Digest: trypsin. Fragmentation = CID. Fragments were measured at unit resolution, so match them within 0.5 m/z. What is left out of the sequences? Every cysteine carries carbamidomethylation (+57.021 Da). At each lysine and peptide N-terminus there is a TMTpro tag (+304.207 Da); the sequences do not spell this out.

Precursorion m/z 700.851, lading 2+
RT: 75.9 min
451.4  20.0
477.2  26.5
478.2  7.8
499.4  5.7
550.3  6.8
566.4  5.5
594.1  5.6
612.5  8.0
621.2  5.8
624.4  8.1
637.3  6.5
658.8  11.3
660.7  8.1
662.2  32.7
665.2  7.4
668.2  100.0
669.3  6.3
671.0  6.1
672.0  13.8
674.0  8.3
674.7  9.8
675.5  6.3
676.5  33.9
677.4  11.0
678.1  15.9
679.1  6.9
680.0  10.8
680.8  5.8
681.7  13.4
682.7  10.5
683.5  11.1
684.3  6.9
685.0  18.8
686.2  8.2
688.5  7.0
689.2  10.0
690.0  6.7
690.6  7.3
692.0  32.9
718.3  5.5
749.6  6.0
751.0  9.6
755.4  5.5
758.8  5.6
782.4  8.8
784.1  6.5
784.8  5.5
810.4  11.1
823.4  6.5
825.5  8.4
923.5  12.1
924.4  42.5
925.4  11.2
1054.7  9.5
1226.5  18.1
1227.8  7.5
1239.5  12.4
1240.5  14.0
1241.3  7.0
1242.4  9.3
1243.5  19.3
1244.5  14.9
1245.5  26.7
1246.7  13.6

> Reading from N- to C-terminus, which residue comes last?
Arginine, R.

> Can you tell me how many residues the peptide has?
Its length is 9 residues.

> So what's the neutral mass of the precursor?
Neutral mass = 2 × (m/z − 1.00728) = 1399.687 Da.

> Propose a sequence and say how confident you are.
1) GDFWLMGDR - very strong

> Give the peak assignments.
477.2 [b2]; 692.0 [precursor-H2O^2]; 782.4 [a4]; 810.4 [b4]; 923.5 [b5]; 924.4 [y7]; 925.4 [y7 M+1]; 1226.5 [b8]

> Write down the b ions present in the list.
b2, b4, b5 and b8.